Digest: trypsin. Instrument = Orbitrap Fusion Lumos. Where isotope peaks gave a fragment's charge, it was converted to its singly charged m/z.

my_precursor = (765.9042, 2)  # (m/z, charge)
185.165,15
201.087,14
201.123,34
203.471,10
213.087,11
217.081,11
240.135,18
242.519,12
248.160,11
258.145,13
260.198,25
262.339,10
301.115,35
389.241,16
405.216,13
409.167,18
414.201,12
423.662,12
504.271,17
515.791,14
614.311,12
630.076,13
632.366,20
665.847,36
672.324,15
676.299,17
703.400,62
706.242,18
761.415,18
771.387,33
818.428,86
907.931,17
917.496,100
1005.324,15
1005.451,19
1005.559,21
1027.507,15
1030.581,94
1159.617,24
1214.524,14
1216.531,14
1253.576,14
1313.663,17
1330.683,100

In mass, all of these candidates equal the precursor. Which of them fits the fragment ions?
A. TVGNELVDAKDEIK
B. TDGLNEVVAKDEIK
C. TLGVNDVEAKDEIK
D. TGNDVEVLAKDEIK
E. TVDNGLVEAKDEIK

(A)
Per candidate, the matched b and y ions number 15 for A, 8 for B, 5 for C, 5 for D and 8 for E.

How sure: very high, 99%
Fragment matches:
| m/z | ion |
|---|---|
| 917.496 | y8 |
| 1330.683 | y12 |
| 1030.581 | y9 |
| 818.428 | y7 |
| 703.400 | y6 |
| 665.847 | y12 2+ |
| 301.115 | GNE internal |
| 201.123 | b2 |
| 260.198 | y2 |
| 1159.617 | y10 |
| 632.366 | y5 |
| 240.135 | b3-H2O |
| 1313.663 | y12-NH3 |
| 504.271 | y4 |
| 389.241 | y3 |
| 515.791 | y9 2+ |
| 258.145 | b3 |
| 414.201 | GNEL internal |
| 614.311 | b6 |